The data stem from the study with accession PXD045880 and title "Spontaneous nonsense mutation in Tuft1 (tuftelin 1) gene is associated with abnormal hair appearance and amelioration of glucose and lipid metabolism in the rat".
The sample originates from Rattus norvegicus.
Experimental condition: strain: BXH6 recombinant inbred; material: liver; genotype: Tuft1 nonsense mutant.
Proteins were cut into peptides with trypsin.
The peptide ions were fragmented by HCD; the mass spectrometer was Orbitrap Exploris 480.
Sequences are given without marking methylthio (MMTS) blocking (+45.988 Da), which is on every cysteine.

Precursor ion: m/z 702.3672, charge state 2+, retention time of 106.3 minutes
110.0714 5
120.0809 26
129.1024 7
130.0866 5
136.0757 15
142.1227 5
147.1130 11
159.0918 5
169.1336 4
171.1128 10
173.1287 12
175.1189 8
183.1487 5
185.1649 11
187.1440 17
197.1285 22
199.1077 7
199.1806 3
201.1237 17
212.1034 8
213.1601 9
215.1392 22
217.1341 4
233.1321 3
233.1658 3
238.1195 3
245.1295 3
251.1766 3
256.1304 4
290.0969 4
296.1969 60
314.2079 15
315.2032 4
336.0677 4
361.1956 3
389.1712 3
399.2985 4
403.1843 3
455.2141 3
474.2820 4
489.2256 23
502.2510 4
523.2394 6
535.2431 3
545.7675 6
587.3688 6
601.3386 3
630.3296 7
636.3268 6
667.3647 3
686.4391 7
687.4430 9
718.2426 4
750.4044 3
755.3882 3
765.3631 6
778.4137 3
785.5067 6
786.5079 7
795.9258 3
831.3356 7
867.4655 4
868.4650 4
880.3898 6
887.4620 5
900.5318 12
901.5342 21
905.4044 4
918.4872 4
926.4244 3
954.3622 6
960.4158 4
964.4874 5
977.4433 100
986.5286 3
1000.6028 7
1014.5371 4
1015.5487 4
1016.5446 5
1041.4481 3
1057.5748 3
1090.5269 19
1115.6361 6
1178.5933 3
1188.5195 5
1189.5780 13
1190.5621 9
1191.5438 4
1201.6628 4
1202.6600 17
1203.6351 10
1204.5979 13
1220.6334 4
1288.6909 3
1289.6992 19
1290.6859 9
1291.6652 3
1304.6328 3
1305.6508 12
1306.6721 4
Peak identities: 147.1130 y1, 523.2394 y4, 636.3268 y5, 765.3631 y6, 880.3898 y7, 977.4433 y8, 489.2256 y8++, 1090.5269 y9, 545.7675 y9++, 215.1392 b2, 314.2079 b3, 129.1024 y1-H2O, 130.0866 y1-NH3, 960.4158 y8-NH3, 197.1285 b2-H2O, 296.1969 b3-H2O, 750.4044 b7-H2O, 187.1440 a2, 455.2141 int. LPDE
Leading candidate: LTVLPDELCNLK
Estimated confidence: 99%
Lower-ranked matches: none
Modified residues: only the fixed ones | Precursor error: -0.1 ppm | Backbone bonds with an ion: 8 of 11 | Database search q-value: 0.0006 | From protein: Leucine-rich repeat-containing protein 57 (Lrrc57, Q5FVI3) | Protein positions: 74-85 | Species: Rattus norvegicus | Neutral mass: 1402.720 Da | Order taken from the database: L1-T2, C9-L11